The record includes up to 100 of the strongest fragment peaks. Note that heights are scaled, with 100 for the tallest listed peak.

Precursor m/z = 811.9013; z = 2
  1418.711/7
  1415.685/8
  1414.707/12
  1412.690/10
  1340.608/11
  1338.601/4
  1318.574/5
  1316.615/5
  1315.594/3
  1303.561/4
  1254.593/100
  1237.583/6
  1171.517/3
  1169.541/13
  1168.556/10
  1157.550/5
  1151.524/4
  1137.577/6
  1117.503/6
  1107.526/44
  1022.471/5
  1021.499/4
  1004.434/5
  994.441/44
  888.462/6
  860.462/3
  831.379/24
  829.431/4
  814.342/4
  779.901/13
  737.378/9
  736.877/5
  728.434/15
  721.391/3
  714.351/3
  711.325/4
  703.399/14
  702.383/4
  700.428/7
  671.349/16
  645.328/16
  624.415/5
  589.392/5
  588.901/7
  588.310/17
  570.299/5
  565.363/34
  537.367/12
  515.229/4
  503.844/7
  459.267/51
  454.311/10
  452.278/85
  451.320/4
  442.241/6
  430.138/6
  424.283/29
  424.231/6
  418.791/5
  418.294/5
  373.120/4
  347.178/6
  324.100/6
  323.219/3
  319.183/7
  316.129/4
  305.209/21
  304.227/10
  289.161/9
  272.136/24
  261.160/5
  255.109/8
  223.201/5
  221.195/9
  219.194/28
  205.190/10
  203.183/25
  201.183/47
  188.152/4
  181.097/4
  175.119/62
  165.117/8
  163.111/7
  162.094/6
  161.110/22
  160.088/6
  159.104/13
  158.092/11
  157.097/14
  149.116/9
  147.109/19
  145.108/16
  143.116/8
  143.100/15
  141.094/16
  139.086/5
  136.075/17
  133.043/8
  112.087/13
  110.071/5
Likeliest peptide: (itraq8)-FLYC(cam)M(ox)EGINR
Est. probability: 0.99
Molecular formula: C64[13C]7H111N18[15N]O20S2
Backbone bonds with an ion: 8 of 9
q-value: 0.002
Protein match: Ribulose bisphosphate carboxylase large chain (rbcL, Q9TK52)
Position in protein: 222-231
Taxon: Phaeodactylum tricornutum
Annotated peaks: 175.119 = y1; 289.161 = y2; 459.267 = y4; 588.310 = y5; 1171.517 = y9; 452.278 = b1; 565.363 = b2; 728.434 = b3; 888.462 = b4; 158.092 = y1-NH3; 272.136 = y2-NH3; 442.241 = y4-NH3; 570.299 = y5-H2O; 671.349 = y6-CH4SO; 831.379 = y7-CH4SO; 994.441 = y8-CH4SO; 1107.526 = y9-CH4SO; 1316.615 = b8-H2O; 424.283 = a1; 537.367 = a2; 700.428 = a3; 860.462 = a4; 779.901 = prec-CH4SO++; 112.087 = imm R-NH3; 133.043 = imm C(cam); 136.075 = imm Y

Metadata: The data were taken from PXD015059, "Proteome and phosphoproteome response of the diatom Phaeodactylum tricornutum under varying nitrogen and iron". Material from Phaeodactylum tricornutum was analysed. The sample: material: cells. Proteins were subjected to digestion with trypsin. The experiment used LTQ Orbitrap Velos as its mass spectrometer.